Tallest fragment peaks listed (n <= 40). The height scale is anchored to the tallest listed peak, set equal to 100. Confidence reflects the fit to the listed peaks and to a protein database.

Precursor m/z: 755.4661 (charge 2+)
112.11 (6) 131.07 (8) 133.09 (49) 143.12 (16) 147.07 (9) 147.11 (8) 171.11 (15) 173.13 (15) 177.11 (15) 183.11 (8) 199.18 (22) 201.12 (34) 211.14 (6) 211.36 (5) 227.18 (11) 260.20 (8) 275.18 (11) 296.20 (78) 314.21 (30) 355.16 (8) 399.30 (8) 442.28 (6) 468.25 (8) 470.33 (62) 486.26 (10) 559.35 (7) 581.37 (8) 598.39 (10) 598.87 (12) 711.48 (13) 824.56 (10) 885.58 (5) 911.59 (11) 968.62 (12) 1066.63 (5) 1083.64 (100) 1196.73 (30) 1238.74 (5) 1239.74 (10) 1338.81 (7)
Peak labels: 147.11 -> y1, 173.13 -> a2, 183.11 -> b2-H2O, 199.18 -> int LL-CO, 201.12 -> b2, 211.14 -> int PL, 227.18 -> int LL, 260.20 -> y2, 296.20 -> b3-H2O, 314.21 -> b3, 470.33 -> y4, 581.37 -> y5-NH3, 598.39 -> y5, 598.87 -> y11^2, 711.48 -> y6, 824.56 -> y7, 911.59 -> y8, 968.62 -> y9, 1083.64 -> y10, 1196.73 -> y11
Call: ISLLN[+0.9840]GSLLQPLLK - confident
Modified residues: deamidation on N5
Formula: C70H124N16O20
Intensity explained: 70%
Cleavages seen: 11 of 13
Protein: CRISPR-associated protein Cas6 C-terminal domain-containing protein (slr7014, Q6ZEI4)
Protein positions: 82-95
Taxon: Synechocystis sp.
Precursor neutral mass: 1508.918 Da
Order not shown by the fragments: I1-S2, P11-L12

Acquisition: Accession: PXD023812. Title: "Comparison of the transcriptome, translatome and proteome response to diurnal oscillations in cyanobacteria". Sample species: Synechocystis sp. PCC 6803 substr. GT-I. Conditions of this sample: strain: PCC 6803 substrain GT-I; material: cells; medium: BG-11; setting: turbidostat photobioreactor, artificial day-night light regime, 7% CO2. Protease for the digest: trypsin. Instrument = Q Exactive HF; fragmentation = HCD.